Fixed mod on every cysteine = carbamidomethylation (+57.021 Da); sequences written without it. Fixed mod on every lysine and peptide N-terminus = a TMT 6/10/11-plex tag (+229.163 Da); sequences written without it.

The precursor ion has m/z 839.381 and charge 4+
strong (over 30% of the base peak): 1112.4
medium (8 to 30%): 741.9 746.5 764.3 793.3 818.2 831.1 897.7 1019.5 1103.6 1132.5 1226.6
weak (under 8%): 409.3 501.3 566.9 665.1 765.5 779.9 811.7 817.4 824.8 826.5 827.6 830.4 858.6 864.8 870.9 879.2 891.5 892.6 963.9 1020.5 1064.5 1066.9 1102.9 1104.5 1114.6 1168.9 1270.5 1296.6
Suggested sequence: LMSANASDLPLSIECFMNDVDVSGTMNR with a calcium ion in place of two protons (+37.947 Da) (unlocalised)
ID confidence: tentative, 40%
Observed mass: 3353.495 Da
Ion assignments: 746.5 (b(5)) | 764.3 (y(7)) | 817.4 (b(6)) | 963.9 (y(16)(2+)) | 1019.5 (b(8)) | 1020.5 (b(8) M+1) | 1103.6 (b(18)-H2O(2+) or y(19)-NH3(2+)) | 1112.4 (b(18)(2+) or y(19)(2+)) | 1114.6 (b(9)-H2O) | 1132.5 (b(9))

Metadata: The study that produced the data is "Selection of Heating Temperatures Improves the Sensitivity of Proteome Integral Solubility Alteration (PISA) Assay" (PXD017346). Sample source (organism): Homo sapiens. Lysates reduced (TCEP), alkylated (iodoacetamide), SP3 on-bead Lys-C/trypsin digestion, TMT labelling, pooling, high-pH reversed-phase fractionation into 24 fractions; LC-MS/MS with FAIMS on Orbitrap Fusion. Experimental condition: material: cell line lysate. Peptides were produced with trypsin as the protease. Recorded with CID fragmentation (instrument: Orbitrap Fusion). Fragment masses are of low resolution, good to about 0.5 m/z.